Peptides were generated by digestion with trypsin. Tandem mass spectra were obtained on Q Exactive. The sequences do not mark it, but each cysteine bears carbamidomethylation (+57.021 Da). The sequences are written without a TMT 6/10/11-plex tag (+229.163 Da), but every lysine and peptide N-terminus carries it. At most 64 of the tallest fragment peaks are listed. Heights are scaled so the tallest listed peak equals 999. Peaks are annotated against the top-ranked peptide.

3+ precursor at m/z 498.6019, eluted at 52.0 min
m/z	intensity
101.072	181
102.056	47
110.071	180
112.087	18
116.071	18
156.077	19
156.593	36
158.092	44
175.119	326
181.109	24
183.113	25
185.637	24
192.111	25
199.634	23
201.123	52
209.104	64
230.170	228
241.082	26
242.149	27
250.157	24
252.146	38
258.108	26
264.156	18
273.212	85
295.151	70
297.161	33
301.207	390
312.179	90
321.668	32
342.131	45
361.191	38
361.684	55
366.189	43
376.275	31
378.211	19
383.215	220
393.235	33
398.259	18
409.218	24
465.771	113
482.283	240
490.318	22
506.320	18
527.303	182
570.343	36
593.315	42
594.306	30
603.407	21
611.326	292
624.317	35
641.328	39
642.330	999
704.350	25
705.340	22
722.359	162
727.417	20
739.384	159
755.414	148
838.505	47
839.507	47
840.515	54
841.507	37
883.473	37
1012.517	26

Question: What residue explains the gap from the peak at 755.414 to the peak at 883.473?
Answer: Difference 128.059, in line with glutamine (Q) (residue mass 128.059).

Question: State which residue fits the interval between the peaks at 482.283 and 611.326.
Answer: Spacing 129.043 -> glutamate (E), residue mass 129.043.

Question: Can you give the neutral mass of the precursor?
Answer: 1492.784 Da. Working: subtract the proton mass 1.00728 from the m/z, then multiply by 3.

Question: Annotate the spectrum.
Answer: y1 +R (175.119) | y2 +H (312.179) | y2^2 (156.593) | y3 +A (383.215) | y3^2 (192.111) | y4 +V (482.283) | y5 +E (611.326) | y6 +Q (739.384) | b1 +A (301.207) | b2 +P (398.259) | b3 +E (527.303) | b4 +D (642.330) | b5 +L (755.414) | b6 +Q (883.473) | b7 +E (1012.517) | y1-NH3 (158.092) | y2-NH3 (295.151) | y3-NH3 (366.189) | y5-H2O (593.315) | y5-H2O^2 (297.161) | y6-NH3 (722.359) | y6-H2O^2 (361.191) | y6-NH3^2 (361.684) | b4-H2O (624.317) | a1 (273.212) | a5 (727.417) | internal AH-CO (181.109) | internal AH (209.104) | internal LQ (242.149) | internal QE (258.108) | internal PED (342.131) | imm Q (101.072) | imm E (102.056) | imm H (110.071) | imm R-NH3 (112.087) | intact tag (230.170)

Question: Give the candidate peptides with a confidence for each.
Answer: APEDLQEVAHR (confident, 99%)

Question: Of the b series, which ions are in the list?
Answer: b1, b2, b3, b4, b5, b6 and b7.